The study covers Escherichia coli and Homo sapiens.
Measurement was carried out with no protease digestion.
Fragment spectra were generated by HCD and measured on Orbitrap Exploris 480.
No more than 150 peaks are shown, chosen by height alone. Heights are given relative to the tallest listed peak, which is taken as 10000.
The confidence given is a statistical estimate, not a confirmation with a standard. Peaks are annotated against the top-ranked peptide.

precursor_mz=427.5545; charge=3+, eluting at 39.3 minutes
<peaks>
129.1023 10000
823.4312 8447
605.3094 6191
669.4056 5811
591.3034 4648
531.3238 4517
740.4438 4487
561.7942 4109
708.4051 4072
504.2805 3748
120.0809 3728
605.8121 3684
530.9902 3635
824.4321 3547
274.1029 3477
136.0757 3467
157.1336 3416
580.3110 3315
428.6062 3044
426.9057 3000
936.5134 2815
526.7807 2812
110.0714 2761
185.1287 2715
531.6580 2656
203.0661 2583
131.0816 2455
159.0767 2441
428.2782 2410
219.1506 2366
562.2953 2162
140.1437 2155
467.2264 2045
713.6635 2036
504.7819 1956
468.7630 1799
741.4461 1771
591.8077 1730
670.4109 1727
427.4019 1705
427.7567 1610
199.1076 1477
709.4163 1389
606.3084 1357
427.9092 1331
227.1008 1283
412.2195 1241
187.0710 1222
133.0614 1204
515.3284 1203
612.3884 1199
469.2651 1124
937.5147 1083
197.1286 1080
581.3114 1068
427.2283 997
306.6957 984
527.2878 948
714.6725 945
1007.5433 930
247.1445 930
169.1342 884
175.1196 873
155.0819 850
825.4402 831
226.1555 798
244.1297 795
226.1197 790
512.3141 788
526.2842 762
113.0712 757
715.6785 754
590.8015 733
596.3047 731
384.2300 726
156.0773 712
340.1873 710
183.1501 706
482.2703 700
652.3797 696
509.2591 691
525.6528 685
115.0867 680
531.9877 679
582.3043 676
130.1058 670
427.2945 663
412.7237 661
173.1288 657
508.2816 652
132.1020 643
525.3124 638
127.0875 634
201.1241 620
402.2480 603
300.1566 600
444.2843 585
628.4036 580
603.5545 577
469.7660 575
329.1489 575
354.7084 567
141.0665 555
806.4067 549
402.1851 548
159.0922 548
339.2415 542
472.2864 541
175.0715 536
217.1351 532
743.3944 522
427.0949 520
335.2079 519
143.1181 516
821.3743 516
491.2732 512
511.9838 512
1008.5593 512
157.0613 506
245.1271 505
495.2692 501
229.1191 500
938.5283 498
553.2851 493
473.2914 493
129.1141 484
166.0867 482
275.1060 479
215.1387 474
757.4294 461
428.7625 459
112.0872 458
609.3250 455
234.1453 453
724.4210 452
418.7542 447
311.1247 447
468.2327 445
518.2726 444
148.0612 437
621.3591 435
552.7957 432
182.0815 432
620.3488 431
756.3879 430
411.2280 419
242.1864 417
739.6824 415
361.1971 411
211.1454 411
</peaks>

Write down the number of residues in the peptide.
11 amino acid residues.

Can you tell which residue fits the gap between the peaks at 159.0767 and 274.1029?
The separation is 115.0262, consistent with aspartate (D) at residue mass 115.0269.

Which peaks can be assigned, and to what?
{"148.0612": "y1", "311.1247": "y2", "467.2264": "y3", "580.3110": "y4", "708.4051": "y5", "354.7084": "y5^2+", "823.4312": "y6", "412.2195": "y6^2+", "936.5134": "y7", "468.7630": "y7^2+", "504.2805": "y8^2+", "561.7942": "y9^2+", "605.3094": "y10^2+", "159.0767": "b2", "274.1029": "b3", "562.2953": "y4-H2O", "806.4067": "y6-NH3", "553.2851": "y9-NH3^2+", "596.3047": "y10-H2O^2+", "141.0665": "b2-H2O", "131.0816": "a2", "300.1566": "internal-DAL", "112.0872": "imm(R-NH3)", "129.1141": "imm(R)", "136.0757": "imm(Y)", "275.1060": "b3 M+1", "412.7237": "y6^2+ M+1", "468.2327": "y3 M+1", "469.2651": "y7^2+ M+1", "469.7660": "y7^2+ M+2", "504.7819": "y8^2+ M+1", "581.3114": "y4 M+1", "605.8121": "y10^2+ M+1", "606.3084": "y10^2+ M+2", "824.4321": "y6 M+1", "825.4402": "y6 M+2", "937.5147": "y7 M+1"}

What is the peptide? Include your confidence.
1. ASDALDKIRYE (confidence 99%)

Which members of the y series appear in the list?
y1, y2, y3, y4, y5, y6, y7, y8, y9 and y10.